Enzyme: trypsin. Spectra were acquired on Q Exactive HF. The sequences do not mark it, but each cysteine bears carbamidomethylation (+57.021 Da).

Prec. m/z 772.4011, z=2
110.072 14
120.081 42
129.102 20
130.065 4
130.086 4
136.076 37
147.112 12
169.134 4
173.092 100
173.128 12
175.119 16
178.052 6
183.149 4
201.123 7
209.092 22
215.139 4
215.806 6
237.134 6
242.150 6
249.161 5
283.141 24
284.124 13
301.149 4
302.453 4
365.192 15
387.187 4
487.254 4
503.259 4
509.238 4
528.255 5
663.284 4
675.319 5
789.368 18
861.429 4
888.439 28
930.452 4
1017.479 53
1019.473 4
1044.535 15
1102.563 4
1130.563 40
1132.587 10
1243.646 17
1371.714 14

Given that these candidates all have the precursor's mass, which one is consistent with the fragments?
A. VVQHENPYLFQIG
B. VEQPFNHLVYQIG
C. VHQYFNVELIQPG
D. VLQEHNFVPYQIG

Which one? C, VHQYFNVELIQPG. Counting the matched b and y ions gives 0 for A, 0 for B, 13 for C and 0 for D.

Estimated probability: 0.99
Annotated peaks: y2 173.09, y3 301.15, b2 237.13, b3 365.19, b4 528.26, b5 675.32, b6 789.37, b7 888.44, b8 1017.48, b8++ 509.24, b9 1130.56, b10 1243.65, b11 1371.71, y3-H2O 283.14, y3-NH3 284.12, a9 1102.56, internal IQ 242.15, imm(H) 110.07, imm(F) 120.08, imm(Y) 136.08